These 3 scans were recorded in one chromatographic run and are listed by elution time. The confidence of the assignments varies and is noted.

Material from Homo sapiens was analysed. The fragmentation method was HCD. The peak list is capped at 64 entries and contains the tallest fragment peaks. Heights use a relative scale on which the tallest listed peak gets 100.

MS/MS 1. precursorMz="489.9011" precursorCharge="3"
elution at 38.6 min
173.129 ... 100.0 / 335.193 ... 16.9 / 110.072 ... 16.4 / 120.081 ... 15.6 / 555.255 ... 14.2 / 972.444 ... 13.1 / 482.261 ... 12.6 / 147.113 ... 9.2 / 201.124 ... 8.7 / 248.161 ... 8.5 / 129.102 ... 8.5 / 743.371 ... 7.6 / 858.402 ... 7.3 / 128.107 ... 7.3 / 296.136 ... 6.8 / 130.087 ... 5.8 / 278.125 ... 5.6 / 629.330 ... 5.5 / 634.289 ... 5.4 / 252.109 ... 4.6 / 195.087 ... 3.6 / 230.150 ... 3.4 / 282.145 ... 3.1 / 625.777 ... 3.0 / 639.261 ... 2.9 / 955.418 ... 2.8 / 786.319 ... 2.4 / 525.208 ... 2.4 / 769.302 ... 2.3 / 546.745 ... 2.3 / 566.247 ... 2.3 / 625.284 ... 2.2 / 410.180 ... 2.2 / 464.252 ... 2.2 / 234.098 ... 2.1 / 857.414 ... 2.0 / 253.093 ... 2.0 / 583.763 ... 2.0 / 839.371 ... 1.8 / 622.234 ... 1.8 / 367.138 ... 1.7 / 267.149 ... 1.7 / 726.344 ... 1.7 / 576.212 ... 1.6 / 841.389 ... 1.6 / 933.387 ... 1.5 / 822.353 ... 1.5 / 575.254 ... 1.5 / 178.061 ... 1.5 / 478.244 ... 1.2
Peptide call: SLTGHNN[Deamidated]NFFSTK
P(correct): 60%
Not ruled out: SLTGHN[Deamidated]NNFFSTK (35%)
Same sequence; the site is what is uncertain.
Fragment annotation for the leading candidate:
147.113: y1
248.161: y2
335.193: y3
482.261: y4
629.330: y5
743.371: y6
858.402: y7
972.444: y8
555.255: y9^2
583.763: y10^2
634.289: y11^2
201.124: b2
839.371: b8
129.102: y1-H2O
130.087: y1-NH3
230.150: y2-H2O
464.252: y4-H2O
726.344: y6-NH3
955.418: y8-NH3
546.745: y9-NH3^2
575.254: y10-NH3^2
625.284: y11-H2O^2
625.777: y11-NH3^2
478.244: b5-H2O
173.129: a2
195.087: int. GH
252.109: int. HN
278.125: int. TGH-H2O
296.136: int. TGH
367.138: int. HNN[Deamidated]
410.180: int. TGHN
110.072: imm(H)
120.081: imm(F)

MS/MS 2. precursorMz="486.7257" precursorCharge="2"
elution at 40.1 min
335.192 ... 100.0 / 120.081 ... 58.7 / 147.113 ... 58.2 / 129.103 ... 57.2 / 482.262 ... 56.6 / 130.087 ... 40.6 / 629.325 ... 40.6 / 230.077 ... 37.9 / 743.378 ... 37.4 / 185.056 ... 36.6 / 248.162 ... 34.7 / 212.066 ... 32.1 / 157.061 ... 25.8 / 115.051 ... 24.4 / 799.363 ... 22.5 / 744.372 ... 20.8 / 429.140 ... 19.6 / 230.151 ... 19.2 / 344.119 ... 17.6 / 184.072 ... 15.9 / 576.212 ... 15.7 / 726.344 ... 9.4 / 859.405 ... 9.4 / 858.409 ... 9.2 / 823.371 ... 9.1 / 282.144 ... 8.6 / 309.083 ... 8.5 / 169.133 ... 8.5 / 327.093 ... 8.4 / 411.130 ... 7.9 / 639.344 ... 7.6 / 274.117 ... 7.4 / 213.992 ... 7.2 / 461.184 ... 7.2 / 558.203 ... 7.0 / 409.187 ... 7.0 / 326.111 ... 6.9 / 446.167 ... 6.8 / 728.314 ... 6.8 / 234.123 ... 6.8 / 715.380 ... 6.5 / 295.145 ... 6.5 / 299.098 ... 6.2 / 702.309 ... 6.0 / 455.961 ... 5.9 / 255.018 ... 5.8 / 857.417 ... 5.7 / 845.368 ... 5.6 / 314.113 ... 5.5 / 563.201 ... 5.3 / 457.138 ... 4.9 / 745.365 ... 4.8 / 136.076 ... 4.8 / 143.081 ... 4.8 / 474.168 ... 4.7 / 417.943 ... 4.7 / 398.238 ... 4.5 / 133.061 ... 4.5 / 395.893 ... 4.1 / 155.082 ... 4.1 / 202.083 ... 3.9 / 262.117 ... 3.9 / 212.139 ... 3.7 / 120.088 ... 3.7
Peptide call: N[Deamidated]NNFFSTK
P(correct): 55%
Not ruled out: NN[Deamidated]NFFSTK (40%)
Same sequence; the site is what is uncertain.
Fragment annotation for the leading candidate:
147.113: y1
248.162: y2
335.192: y3
482.262: y4
629.325: y5
743.378: y6
857.417: y7
230.077: b2
344.119: b3
129.103: y1-H2O
130.087: y1-NH3
230.151: y2-H2O
726.344: y6-NH3
212.066: b2-H2O
326.111: b3-H2O
327.093: b3-NH3
474.168: b4-NH3
202.083: a2
234.123: int. NF-CO
262.117: int. NF
295.145: int. FF
409.187: int. NFF
120.081: imm(F)

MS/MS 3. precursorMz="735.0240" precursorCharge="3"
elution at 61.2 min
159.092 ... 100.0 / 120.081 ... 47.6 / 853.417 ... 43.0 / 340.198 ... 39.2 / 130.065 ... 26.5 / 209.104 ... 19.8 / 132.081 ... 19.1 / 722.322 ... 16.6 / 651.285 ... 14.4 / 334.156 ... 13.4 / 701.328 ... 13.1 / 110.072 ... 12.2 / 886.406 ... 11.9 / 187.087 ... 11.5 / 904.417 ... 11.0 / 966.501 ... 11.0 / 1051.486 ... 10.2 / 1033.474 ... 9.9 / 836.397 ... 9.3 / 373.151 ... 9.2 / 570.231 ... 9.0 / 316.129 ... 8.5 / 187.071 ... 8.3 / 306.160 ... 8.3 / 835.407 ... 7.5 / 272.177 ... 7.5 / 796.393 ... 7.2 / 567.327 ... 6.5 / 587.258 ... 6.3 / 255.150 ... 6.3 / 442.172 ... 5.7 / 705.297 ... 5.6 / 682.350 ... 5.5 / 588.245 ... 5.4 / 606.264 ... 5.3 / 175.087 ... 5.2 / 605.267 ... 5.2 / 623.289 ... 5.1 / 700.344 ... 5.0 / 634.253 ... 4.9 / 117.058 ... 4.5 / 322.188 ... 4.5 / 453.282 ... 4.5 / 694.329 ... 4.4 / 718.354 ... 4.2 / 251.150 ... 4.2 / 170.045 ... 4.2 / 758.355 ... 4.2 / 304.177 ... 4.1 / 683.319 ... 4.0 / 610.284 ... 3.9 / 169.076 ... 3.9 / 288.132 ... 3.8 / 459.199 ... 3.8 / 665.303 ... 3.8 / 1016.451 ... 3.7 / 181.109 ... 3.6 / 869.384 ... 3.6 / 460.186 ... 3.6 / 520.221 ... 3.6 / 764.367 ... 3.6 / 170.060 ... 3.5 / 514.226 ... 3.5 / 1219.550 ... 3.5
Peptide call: QGFGSQLGEFWLGNDNIHAL
P(correct): 99%
PTMs: none
Elemental formula: C100H143N27O30
Fragment annotation:
340.198: y3
453.282: y4
567.327: y5
682.350: y6
796.393: y7
853.417: y8
966.501: y9
605.267: b6
718.354: b7
904.417: b9
1051.486: b10
322.188: y3-H2O
835.407: y8-H2O
836.397: y8-NH3
316.129: b3-NH3
373.151: b4-NH3
459.199: b5-H2O
460.186: b5-NH3
587.258: b6-H2O
588.245: b6-NH3
700.344: b7-H2O
701.328: b7-NH3
886.406: b9-H2O
1033.474: b10-H2O
1219.550: b11-H2O
181.109: int. HA-CO
187.071: int. GE
209.104: int. HA
251.150: int. IH
306.160: int. FW-CO
334.156: int. FW
520.221: int. GEFW
110.072: imm(H)
120.081: imm(F)
159.092: imm(W)